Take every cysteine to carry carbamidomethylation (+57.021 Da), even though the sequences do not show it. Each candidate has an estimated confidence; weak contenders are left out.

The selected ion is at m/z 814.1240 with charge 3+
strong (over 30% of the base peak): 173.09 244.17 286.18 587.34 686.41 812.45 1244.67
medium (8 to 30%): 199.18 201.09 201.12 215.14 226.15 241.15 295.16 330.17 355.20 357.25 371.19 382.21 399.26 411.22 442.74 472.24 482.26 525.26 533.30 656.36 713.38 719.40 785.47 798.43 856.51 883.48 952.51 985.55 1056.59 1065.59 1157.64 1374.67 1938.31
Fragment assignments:
b2+: 173.09
internal AE: 201.09
internal SL: 201.12
y2-H2O+: 226.15
y2+: 244.17
b3+: 286.18
internal VTE: 330.17
y3+: 357.25
internal LDAA: 371.19
b4+: 399.26
y5+: 587.34
b7+: 656.36
y6+: 686.41
b8+: 713.38
y7+: 785.47
b9+: 812.45
y8+: 856.51
b10+: 883.48
b11-H2O+: 952.51
y9+: 985.55
y10+: 1056.59
b12-H2O+: 1065.59
y11+: 1157.64
y12+: 1244.67
First choice: TALLDAAGVASLLSTAEAVVTEIPK, 99%
Modified residues: none
Calculated mass: 2439.3472 Da
Precursor mass error: +1.2 ppm
Share of listed intensity explained: 78%
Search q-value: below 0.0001
Protein: 60 kDa heat shock protein, mitochondrial (hspd1, A0A8P4KN40)
Organism: Dicentrarchus labrax
Precursor neutral mass: 2439.350 Da
Residues the ladder does not order: T1-A2, D5-A7, S11-L13, T21-E22, P24-K25

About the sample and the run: In terms of species, the sample is from Dicentrarchus labrax. Conditions of this sample: material: liver; time: 85 days of feeding. Cleavage enzyme: trypsin. Note that the instrument was Q Exactive.